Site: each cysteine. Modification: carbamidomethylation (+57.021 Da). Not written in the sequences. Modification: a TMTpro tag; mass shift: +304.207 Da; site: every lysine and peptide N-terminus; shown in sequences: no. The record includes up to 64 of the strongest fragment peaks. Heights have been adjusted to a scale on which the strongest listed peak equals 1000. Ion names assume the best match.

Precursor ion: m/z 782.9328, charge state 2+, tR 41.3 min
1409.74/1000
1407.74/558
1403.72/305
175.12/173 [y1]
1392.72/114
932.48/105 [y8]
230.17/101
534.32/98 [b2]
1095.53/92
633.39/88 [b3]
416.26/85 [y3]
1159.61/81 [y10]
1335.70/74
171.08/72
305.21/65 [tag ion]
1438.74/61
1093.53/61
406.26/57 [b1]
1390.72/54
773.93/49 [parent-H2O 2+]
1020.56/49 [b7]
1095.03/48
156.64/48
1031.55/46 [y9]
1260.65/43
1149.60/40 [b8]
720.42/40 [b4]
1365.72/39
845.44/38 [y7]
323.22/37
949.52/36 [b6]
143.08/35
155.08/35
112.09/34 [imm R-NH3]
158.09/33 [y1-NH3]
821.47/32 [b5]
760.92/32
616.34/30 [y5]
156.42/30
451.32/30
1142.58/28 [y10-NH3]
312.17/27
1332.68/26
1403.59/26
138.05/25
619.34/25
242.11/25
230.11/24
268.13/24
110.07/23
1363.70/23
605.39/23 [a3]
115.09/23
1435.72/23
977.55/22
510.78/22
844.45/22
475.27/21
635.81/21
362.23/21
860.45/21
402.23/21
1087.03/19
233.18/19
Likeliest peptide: TQVSTQAEQLR
Certainty: confident, 99%
Mods: only the fixed ones | Theoretical neutral mass: 1563.8541 Da | Precursor mass error: -2.0 ppm | Matched intensity: 27% | Bond coverage: 9 of 10 | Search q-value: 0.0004 | Protein: Apolipoprotein A-IV (APOA4, P06727) | Location: 144-154 | Observed mass: 1563.851 Da | Residues the ladder does not order: Q9-L10

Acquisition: The sample is from Homo sapiens. The proteins had been digested by trypsin. The instrument in this experiment was Orbitrap Exploris 480; ions were fragmented by HCD.